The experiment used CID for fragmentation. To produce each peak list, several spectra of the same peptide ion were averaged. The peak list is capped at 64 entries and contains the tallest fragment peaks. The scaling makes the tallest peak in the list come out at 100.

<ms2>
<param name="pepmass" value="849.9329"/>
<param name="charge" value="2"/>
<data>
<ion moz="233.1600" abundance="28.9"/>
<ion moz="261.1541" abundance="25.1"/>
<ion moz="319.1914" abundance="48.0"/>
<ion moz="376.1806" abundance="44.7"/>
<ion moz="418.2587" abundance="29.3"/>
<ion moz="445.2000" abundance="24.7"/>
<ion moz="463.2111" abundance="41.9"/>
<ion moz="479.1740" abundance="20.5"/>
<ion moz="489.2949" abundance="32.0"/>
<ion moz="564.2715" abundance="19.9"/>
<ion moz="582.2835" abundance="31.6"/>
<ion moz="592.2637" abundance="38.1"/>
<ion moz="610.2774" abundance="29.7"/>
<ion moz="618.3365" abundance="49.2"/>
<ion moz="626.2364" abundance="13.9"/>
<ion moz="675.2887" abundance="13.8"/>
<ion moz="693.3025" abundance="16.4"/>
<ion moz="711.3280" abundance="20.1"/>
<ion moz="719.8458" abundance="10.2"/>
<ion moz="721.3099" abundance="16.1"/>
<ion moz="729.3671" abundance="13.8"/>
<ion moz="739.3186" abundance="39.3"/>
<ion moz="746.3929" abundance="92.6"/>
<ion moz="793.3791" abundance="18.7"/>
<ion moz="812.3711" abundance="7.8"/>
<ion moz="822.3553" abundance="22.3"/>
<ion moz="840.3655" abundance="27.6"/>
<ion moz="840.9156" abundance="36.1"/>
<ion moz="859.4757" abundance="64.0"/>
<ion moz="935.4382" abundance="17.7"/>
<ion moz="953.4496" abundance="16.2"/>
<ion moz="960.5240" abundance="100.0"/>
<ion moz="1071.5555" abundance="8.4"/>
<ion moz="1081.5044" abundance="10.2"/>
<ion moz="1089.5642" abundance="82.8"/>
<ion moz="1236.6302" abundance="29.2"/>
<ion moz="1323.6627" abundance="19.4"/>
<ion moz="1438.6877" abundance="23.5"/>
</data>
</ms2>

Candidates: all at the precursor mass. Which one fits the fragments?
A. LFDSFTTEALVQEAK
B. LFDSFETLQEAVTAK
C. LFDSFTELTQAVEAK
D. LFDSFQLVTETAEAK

B, that is, LFDSFETLQEAVTAK.

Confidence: 99%
Annotated peaks: 233.1600 is a2; 261.1541 is b2; 319.1914 is y3; 376.1806 is b3; 418.2587 is y4; 445.2000 is b4-H2O; 463.2111 is b4; 479.1740 is internal DSFE; 489.2949 is y5; 582.2835 is a5; 592.2637 is b5-H2O; 610.2774 is b5; 618.3365 is y6; 711.3280 is y13-NH3²⁺; 719.8458 is y13²⁺; 721.3099 is b6-H2O; 729.3671 is y7-NH3; 739.3186 is b6; 746.3929 is y7; 793.3791 is y14²⁺; 812.3711 is a7; 822.3553 is b7-H2O; 840.3655 is b7; 840.9156 is p-H2O²⁺; 859.4757 is y8; 935.4382 is b8-H2O; 953.4496 is b8; 960.5240 is y9; 1071.5555 is y10-H2O; 1081.5044 is b9; 1089.5642 is y10; 1236.6302 is y11; 1323.6627 is y12; 1438.6877 is y13